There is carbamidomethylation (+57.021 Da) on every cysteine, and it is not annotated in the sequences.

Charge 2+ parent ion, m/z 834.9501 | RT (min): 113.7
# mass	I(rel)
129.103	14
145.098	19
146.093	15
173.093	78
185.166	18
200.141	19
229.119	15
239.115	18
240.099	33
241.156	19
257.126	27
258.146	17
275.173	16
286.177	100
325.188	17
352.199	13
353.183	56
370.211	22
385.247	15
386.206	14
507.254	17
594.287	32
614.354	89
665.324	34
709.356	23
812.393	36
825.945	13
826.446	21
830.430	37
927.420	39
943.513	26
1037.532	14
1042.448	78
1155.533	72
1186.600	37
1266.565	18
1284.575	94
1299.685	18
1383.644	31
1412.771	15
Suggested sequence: QQLLNELSEPLEQK - 99%
Modified residues: none; Chemical formula: C72H121N19O26; Error: +7.6 ppm; Matched intensity: 41%; Bonds covered: 7 of 13; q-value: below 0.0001; Protein match: Probable malonyl-CoA-acyl carrier protein transacylase, mitochondrial (beg, Q8T3L6); Location: 44-57
Fragment ions: 129.103 = y1-H2O; 239.115 = b2-H2O; 240.099 = b2-NH3; 257.126 = b2; 258.146 = y2-NH3; 275.173 = y2; 352.199 = b3-H2O; 353.183 = b3-NH3; 370.211 = b3; 386.206 = y3-H2O; 614.354 = y5; 709.356 = b6-NH3; 825.945 = precursor-H2O^2; 826.446 = precursor-H2O^2 13C; 830.430 = y7; 943.513 = y8; 1037.532 = b9-H2O; 1186.600 = y10; 1299.685 = y11; 1412.771 = y12
Looks chimeric with: TALVELDDFASGTSSR [z=2] - 173.093 = b2; 286.177 = b3; 385.247 = b4; 507.254 = y5; 594.287 = y6; 665.324 = y7; 812.393 = y8; 927.420 = y9; 1042.448 = y10; 1155.533 = y11; 1284.575 = y12; 1383.644 = y13

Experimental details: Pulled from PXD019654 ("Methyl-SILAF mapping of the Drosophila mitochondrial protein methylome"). The sample derives from Drosophila melanogaster. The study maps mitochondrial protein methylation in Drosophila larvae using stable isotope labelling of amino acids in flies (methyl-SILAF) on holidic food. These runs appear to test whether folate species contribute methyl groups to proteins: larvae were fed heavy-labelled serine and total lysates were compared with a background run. Digested with trypsin. MS/MS fragmentation: HCD.